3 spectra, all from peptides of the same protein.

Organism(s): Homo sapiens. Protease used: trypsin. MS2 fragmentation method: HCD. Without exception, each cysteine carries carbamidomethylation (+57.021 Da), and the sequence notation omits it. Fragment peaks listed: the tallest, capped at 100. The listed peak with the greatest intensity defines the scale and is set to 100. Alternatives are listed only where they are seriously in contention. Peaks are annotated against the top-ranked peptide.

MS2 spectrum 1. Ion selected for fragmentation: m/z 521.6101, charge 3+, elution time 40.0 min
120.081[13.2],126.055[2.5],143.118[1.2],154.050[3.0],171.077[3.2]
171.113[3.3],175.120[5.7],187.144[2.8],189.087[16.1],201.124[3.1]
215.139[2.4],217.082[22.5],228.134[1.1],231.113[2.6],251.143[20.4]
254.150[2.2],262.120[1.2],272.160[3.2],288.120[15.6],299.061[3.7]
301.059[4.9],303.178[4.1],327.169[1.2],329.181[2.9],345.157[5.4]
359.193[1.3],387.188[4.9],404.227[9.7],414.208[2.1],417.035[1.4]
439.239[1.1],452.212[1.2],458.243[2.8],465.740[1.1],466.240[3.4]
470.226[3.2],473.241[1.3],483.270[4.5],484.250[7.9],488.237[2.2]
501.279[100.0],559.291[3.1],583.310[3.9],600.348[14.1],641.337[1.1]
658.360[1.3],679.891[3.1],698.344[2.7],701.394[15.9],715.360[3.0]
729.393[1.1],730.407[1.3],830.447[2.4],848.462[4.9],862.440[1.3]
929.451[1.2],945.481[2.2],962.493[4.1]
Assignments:
mz,ion
175.120,y1
303.178,y3
404.227,y4
501.279,y5
251.143,y5++
600.348,y6
701.394,y7
848.462,y8
217.082,b2
288.120,b3
387.188,b4
488.237,b5
715.360,b7
862.440,b8
483.270,y5-H2O
484.250,y5-NH3
830.447,y8-H2O
473.241,y9-NH3++
729.393,y14-H2O++
470.226,b5-H2O
583.310,b6-H2O
189.087,a2
359.193,a4
143.118,internal AV-CO
171.113,internal AV
187.144,internal TL-CO
201.124,internal VT
215.139,internal TL
228.134,internal LN
254.150,internal AVT-H2O
262.120,internal NF
272.160,internal AVT
327.169,internal PTGA
329.181,internal TLN
120.081,immonium F
Suggested sequence: SEAVTLNFTVPTGAR
Probability correct: 0.99
Close rivals: none

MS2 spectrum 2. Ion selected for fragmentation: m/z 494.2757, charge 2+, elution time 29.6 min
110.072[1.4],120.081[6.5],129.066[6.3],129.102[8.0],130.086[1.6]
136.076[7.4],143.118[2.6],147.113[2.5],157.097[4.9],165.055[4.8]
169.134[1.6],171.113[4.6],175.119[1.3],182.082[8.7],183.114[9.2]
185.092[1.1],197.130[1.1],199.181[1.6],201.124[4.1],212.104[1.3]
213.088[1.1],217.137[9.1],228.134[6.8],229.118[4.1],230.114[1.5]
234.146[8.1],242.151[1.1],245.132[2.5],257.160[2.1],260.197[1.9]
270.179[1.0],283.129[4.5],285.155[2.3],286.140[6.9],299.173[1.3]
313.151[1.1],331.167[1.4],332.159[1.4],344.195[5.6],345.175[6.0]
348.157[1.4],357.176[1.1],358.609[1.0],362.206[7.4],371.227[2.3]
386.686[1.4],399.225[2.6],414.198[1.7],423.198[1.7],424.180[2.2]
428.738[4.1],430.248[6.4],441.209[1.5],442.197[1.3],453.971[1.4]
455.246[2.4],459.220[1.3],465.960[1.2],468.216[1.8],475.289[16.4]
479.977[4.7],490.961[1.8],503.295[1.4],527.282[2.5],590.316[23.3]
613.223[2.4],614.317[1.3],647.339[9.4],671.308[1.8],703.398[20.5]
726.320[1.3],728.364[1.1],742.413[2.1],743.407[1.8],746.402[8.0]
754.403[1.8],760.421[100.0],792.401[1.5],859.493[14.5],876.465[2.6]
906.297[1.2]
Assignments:
mz,ion
147.113,y1
234.146,y2
362.206,y3
475.289,y4
590.316,y5
703.398,y6
760.421,y7
859.493,y8
430.248,y8++
129.066,b2
228.134,b3
285.155,b4
754.403,b8
129.102,y1-H2O
130.086,y1-NH3
344.195,y3-H2O
345.175,y3-NH3
742.413,y7-H2O
743.407,y7-NH3
257.160,a4
143.118,internal AV-CO
157.097,internal VG
171.113,internal AV
201.124,internal LN[Deamidated]-CO
229.118,internal LN[Deamidated]
242.151,internal LQ
286.140,internal GLN[Deamidated]
357.176,internal N[Deamidated]LQ
399.225,internal GLN[Deamidated]L
Suggested sequence: GAVGLN[Deamidated]LQSK
Probability correct: 0.99
Close rivals: none

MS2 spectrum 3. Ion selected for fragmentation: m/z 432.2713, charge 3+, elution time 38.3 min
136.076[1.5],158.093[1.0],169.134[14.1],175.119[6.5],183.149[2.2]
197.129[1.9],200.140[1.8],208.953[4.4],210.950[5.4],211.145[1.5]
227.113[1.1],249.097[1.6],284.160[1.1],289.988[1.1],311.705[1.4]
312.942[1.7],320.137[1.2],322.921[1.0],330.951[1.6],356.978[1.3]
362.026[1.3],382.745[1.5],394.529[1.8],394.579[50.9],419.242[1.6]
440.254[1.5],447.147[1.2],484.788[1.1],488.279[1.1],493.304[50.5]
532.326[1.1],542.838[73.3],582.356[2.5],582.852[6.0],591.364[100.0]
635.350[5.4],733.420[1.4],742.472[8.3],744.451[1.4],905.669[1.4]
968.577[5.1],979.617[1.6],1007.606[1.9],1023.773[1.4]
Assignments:
mz,ion
175.119,y1
419.242,y3
532.326,y4
742.472,y6
493.304,y8++
542.838,y9++
591.364,y10++
394.579,y10+++
211.145,b2
1007.606,b9
158.093,y1-NH3
968.577,y8-NH3
484.788,y8-NH3++
582.356,y10-H2O++
582.852,y10-NH3++
183.149,a2
979.617,a9
169.134,internal PV-CO
197.129,internal PV
284.160,internal PVS
Suggested sequence: IPVSRPILMLR
Probability correct: 0.99
Close rivals: none

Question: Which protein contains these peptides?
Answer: Fc receptor-like protein 1 (FCRL1, Q96LA6).

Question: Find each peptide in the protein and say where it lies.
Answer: GAVGLNLQSK (150-159), IPVSRPILMLR (203-213), SEAVTLNFTVPTGAR (287-301).

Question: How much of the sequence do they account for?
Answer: Out of 429 residues, 36; that is 8%.